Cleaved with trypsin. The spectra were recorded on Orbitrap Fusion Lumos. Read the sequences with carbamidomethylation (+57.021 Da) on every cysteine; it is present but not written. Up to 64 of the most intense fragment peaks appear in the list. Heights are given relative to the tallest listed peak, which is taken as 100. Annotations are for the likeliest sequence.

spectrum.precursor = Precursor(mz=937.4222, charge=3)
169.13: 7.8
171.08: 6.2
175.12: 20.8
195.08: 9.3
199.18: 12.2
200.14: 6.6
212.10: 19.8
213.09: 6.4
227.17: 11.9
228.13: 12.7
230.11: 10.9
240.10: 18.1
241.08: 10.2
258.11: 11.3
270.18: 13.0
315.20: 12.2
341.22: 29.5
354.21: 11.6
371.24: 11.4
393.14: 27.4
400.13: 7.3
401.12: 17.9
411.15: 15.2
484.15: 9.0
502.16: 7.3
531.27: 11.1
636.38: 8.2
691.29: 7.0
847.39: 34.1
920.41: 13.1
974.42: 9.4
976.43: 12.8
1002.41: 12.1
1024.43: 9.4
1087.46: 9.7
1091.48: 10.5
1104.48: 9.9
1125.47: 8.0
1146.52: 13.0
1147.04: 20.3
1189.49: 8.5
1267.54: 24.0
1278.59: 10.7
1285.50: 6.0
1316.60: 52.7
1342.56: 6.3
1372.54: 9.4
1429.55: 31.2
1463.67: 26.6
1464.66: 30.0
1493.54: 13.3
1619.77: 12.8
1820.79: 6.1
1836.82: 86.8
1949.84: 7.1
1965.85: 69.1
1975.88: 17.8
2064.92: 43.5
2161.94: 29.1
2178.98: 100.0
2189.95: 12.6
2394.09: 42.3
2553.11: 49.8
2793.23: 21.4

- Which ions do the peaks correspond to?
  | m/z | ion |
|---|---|
| 175.12 | y1 +R |
| 371.24 | y3 +PV |
| 531.27 | y4 +C |
| 691.29 | y5 +C |
| 847.39 | y7 +GV |
| 976.43 | y8 +E |
| 1104.48 | y9 +Q |
| 1267.54 | y10 +Y |
| 1463.67 | y12 +PV |
| 1619.77 | y13 +R |
| 1836.82 | y15 +GC |
| 1965.85 | y16 +E |
| 2064.92 | y17 +V |
| 2178.98 | y18 +N |
| 1146.52 | y19++ +L |
| 2553.11 | y21 +CT |
| 258.11 | b2 +QE |
| 974.42 | b8 |
| 354.21 | y3-NH3 |
| 1087.46 | y9-NH3 |
| 2161.94 | y18-NH3 |
| 240.10 | b2-H2O |
| 241.08 | b2-NH3 |
| 400.13 | b3-H2O |
| 401.12 | b3-NH3 |
| 502.16 | b4-NH3 |
| 1002.41 | b17-NH3++ |
| 230.11 | a2 |
| 200.14 | internal-LN-CO |
| 228.13 | internal-LN |

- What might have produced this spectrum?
  QECTLNVEGCRPVYQEGVCCPVR
Estimated confidence: 0.99

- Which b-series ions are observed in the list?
  b2 and b8.

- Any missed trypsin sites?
  No site was missed.

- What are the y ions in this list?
  y1, y3, y4, y5, y7, y8, y9, y10, y12, y13, y15, y16, y17, y18, y19 and y21.

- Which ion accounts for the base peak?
  m/z 2178.98 is y18: the last 18 residues (NVEGCRPVYQEGVCCPVR), charge 1+.